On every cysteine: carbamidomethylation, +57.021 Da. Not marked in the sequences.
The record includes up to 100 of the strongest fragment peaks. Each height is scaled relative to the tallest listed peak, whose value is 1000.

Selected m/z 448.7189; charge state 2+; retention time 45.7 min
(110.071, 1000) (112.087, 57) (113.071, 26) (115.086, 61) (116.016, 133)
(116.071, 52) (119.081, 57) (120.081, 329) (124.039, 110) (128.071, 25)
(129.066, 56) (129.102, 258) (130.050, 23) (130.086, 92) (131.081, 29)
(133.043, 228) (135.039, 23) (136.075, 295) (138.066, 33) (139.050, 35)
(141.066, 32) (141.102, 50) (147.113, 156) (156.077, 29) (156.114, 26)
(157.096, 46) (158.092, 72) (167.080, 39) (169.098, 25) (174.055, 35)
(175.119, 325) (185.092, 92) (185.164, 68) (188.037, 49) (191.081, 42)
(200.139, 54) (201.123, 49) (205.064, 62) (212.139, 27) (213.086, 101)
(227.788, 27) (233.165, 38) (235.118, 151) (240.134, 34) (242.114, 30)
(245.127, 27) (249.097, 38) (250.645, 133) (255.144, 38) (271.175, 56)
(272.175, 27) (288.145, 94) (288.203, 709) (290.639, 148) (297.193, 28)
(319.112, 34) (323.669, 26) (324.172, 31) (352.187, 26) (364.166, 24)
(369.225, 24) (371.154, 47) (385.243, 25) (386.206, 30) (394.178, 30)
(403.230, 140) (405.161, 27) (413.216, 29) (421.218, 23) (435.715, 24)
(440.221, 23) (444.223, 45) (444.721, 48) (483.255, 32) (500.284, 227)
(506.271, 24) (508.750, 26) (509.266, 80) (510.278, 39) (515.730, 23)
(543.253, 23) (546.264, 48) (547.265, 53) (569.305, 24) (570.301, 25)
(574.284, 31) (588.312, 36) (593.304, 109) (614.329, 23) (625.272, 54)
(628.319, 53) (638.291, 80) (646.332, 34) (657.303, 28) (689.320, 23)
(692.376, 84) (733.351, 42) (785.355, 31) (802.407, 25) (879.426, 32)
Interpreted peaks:
imm(R-NH3)	112.087
imm(Y)	136.075
b2-CH4SO	141.066
y1-NH3	158.092
y1	175.119
b2	205.064
b3-CH4SO	240.134
y4-NH3(2+)	245.127
y2-NH3	255.144
y2	272.175
y4	506.271
y5	593.304
b6	625.272
y6	692.376
Assignment: GM(ox)VSAYPR (prob. 0.99)
Backbone bonds with an ion: 5 of 7
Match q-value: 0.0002
Source protein: DNA replication licensing factor MCM4 (Mcm4, P49717)
Location: 724-731

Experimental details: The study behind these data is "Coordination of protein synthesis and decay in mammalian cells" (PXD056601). The sample was obtained from Mus musculus. FASP digestion (TCEP reduction, iodoacetamide alkylation, trypsin/LysC), C18 StageTip desalting; nanoLC on 50 cm C18 column, 150 min gradient, Orbitrap Exploris 480, data-dependent HCD acquisition, label-free quantification. Proteins were proteolysed with trypsin. MS2 spectra: HCD, acquired on Orbitrap Exploris 480.